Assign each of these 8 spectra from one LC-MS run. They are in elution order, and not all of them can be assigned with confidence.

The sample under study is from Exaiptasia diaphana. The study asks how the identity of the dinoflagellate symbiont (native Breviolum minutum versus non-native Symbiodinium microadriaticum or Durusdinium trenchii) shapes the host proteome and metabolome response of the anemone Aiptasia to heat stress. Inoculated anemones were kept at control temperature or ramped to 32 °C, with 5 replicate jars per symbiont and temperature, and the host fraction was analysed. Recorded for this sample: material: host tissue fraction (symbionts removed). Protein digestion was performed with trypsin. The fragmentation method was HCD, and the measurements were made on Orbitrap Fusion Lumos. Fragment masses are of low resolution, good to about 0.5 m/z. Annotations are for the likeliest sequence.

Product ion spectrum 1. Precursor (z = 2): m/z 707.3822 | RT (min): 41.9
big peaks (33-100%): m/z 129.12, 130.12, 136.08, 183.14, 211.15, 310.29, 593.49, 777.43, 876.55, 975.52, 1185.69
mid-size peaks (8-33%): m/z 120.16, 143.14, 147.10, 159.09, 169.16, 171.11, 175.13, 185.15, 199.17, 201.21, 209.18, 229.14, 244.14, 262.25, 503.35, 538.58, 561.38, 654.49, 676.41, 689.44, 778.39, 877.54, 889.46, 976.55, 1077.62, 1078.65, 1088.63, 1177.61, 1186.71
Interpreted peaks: 175.13 is y1 | 561.38 is y5 | 676.41 is y6 | 777.43 is y7 | 876.55 is y8 | 975.52 is y9 | 1088.63 is y10 | 1185.69 is y11 | 593.49 is y11++ | 229.14 is b2 | 211.15 is b2-H2O | 201.21 is a2 | 778.39 is y7 isotope | 877.54 is y8 isotope | 976.55 is y9 isotope | 1186.71 is y11 isotope
Peptide candidates:
  VEPLVVTDEGSIR: 0.99
Formula: C61H104N16O22
Calculated mass: 1412.7511 Da
Matched intensity: 51%
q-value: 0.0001
Species: Exaiptasia diaphana

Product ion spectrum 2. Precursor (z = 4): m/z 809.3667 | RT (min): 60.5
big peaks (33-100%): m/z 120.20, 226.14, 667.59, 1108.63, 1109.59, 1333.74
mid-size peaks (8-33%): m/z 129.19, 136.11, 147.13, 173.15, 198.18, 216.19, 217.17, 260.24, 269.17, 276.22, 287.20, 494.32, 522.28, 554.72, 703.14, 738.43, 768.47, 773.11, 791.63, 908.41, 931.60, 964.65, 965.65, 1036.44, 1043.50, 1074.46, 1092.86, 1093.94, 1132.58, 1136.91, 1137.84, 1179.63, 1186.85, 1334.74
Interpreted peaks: 147.13 is y1 | 276.22 is y2 | 494.32 is y4 | 738.43 is y6 | 1179.63 is b10 | 129.19 is y1-H2O | 964.65 is y16++ or b16++ | 120.20 is F immonium | 136.11 is Y immonium
Peptide candidates:
  FPTVC(+57.02)LEC(+57.02)DGKYVDKDEPTEIEDAFEK: 0.60

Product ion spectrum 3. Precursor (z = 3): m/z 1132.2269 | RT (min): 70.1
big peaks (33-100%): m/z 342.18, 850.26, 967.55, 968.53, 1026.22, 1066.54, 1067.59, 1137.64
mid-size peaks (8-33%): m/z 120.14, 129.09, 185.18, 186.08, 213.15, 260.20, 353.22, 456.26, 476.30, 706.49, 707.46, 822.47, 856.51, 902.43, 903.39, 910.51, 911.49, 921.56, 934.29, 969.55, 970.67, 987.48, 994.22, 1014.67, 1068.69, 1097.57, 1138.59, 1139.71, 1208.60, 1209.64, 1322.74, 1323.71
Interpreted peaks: 260.20 is y2 | 476.30 is y4 | 706.49 is y6 | 910.51 is y8 | 967.55 is y9 | 1066.54 is y10 | 1137.64 is y11 | 1208.60 is y12 | 1322.74 is y13 | 213.15 is b2 | 342.18 is b3 | 921.56 is b9 | 129.09 is y1-H2O | 185.18 is a2 | 120.14 is F immonium | 911.49 is y8 isotope | 968.53 is y9 isotope | 1138.59 is y11 isotope | 1323.71 is y13 isotope
Peptide candidates:
  LVEIKGPIASWDEADFTEANAAVGGFTESEIK: 0.90
Formula: C152H232N36O52
Calculated mass: 3393.6616 Da
Matched intensity: 51%
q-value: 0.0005
Species: Exaiptasia diaphana

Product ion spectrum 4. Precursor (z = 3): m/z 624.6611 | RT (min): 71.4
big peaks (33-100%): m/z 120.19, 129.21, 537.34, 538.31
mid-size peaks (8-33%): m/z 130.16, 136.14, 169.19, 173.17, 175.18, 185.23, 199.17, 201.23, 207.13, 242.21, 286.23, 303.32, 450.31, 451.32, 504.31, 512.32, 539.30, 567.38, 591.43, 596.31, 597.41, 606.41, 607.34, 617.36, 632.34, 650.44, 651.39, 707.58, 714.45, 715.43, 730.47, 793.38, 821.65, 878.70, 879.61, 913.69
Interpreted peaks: 504.31 is y4 | 617.36 is y5 | 730.47 is y6 | 136.14 is b2++ | 714.45 is b6 | 129.21 is y1-H2O | 567.38 is b5-H2O
Peptide candidates:
  NRLNSELEDAIIDLEK: 0.90
Formula: C79H134N22O30
Calculated mass: 1870.9636 Da
Matched intensity: 17%
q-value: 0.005

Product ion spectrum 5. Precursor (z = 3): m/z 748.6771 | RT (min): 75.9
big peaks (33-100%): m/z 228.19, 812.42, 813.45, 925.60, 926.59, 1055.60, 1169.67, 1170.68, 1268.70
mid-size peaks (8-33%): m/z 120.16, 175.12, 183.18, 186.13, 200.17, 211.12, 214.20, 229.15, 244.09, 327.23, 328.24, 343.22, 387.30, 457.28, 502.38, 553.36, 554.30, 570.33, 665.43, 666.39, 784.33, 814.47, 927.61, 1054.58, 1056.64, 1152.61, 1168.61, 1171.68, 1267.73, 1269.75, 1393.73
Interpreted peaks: 784.33 is y6 | 200.17 is b2 | 183.18 is b2-NH3 | 665.43 is b12-H2O++ or y5-H2O | 120.16 is F immonium
Peptide candidates:
  QAFDDALTELDQLTEDEYK: 0.60

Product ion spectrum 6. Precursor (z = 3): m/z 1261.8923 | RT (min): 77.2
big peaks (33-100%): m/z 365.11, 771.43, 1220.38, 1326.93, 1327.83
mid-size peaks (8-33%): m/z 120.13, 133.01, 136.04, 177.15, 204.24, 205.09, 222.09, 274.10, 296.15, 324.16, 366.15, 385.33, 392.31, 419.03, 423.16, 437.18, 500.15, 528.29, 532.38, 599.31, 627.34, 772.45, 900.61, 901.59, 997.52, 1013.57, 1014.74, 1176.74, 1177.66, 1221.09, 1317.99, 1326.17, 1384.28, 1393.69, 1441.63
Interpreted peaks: 385.33 is y3 | 771.43 is y7 | 900.61 is y8 | 1013.57 is y9 | 1393.69 is y12 | 1220.38 is y21++ | 1326.17 is y23++ | 1441.63 is y25++ | 205.09 is b2 | 365.11 is b3 | 528.29 is b4 | 177.15 is a2 | 599.31 is a5 | 627.34 is b5 or y5 | 1176.74 is y10 or y20++ | 120.13 is F immonium | 136.04 is Y immonium | 366.15 is b3 isotope | 772.45 is y7 isotope | 901.59 is y8 isotope | 1014.74 is y9 isotope
Peptide candidates:
  GFC(+57.02)YVEFDDPDSLRDALEFNGC(+57.02)YIEGSQNPLR: 0.90
Formula: C165H239N43O56S2
Calculated mass: 3782.6617 Da
Matched intensity: 52%
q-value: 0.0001

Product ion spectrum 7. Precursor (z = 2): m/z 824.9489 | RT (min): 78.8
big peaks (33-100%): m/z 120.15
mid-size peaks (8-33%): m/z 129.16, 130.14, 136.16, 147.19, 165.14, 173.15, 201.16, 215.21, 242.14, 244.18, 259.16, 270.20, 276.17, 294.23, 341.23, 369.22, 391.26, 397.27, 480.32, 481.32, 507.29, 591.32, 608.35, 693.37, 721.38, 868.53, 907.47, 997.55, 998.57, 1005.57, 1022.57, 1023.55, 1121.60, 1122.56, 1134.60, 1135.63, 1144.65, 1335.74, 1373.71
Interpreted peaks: 507.29 is y5 | 693.37 is y7 | 907.47 is y9 | 1022.57 is y10 | 1121.60 is y11 | 1335.74 is y13 | 201.16 is b2 | 215.21 is y2-NH3 | 1005.57 is y10-NH3 | 397.27 is b4-H2O | 173.15 is a2 | 120.15 is F immonium | 1023.55 is y10 isotope | 1122.56 is y11 isotope
Peptide candidates:
  SLITLVDTLGEGAFGR: 0.90
Formula: C73H121N19O24
Calculated mass: 1647.8832 Da
Matched intensity: 39%
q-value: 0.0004
Species: Exaiptasia diaphana

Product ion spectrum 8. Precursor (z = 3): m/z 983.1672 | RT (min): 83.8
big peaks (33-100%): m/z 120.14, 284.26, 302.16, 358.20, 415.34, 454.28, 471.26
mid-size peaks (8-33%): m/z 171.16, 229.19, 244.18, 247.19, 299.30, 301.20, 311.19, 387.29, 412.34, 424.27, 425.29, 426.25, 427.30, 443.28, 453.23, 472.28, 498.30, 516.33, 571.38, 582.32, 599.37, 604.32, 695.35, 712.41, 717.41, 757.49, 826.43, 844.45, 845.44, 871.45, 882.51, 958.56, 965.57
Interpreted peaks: 247.19 is y2 | 604.32 is y6 | 717.41 is y7 | 845.44 is y9 | 958.56 is y10 | 302.16 is b3 | 415.34 is b4 | 516.33 is b5 | 229.19 is y2-H2O | 358.20 is y3-H2O | 171.16 is b2-H2O | 284.26 is b3-H2O | 498.30 is b5-H2O | 757.49 is b8-H2O | 844.45 is b9-H2O | 387.29 is a4 | 120.14 is F immonium
Peptide candidates:
  STLITDGSSPVNLFSTAQGLIGALGGNELD: 0.90
Formula: C127H207N33O47
Calculated mass: 2946.4822 Da
Matched intensity: 50%
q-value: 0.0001
Species: Exaiptasia diaphana